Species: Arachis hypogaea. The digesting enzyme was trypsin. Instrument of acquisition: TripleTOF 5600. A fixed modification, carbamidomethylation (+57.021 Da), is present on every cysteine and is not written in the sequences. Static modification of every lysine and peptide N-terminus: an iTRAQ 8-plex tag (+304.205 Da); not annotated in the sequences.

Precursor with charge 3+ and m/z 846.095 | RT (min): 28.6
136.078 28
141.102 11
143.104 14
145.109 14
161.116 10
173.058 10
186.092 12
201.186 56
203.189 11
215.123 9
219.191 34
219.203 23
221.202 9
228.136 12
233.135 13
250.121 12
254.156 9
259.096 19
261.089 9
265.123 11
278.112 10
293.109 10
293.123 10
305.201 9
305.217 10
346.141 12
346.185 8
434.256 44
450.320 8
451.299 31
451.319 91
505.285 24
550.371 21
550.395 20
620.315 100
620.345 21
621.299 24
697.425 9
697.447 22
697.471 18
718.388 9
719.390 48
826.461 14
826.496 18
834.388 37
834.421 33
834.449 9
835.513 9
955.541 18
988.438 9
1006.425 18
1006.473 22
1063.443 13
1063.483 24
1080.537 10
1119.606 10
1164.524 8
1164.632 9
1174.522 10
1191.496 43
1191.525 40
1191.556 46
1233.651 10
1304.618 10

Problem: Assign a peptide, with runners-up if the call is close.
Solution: EADVDGDGQINYEEFVK (firm)

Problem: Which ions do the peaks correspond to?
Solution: y1 at 451.319, y2 at 550.395, y3 at 697.447, y4 at 826.496, y5 at 955.541, b1 at 434.256, b2 at 505.285, b3 at 620.315, b4 at 719.390, b5 at 834.421, b7 at 1006.473, b8 at 1063.483, b9 at 1191.556, b10 at 1304.618, b7-H2O at 988.438, b9-NH3 at 1174.522, DG internal at 173.058, IN internal at 228.136, NY-CO internal at 250.121, NY internal at 278.112, Y immonium at 136.078

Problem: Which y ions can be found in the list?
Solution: y1, y2, y3, y4 and y5.

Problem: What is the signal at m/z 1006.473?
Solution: At m/z 1006.473: b7, corresponding to the first 7 residues (EADVDGD), charge 1+.

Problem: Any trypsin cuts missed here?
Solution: No.

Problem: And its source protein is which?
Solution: Calmodulin (CAM, U5Y4L6), residues 128 to 144; number of other genes with the same peptide: 3.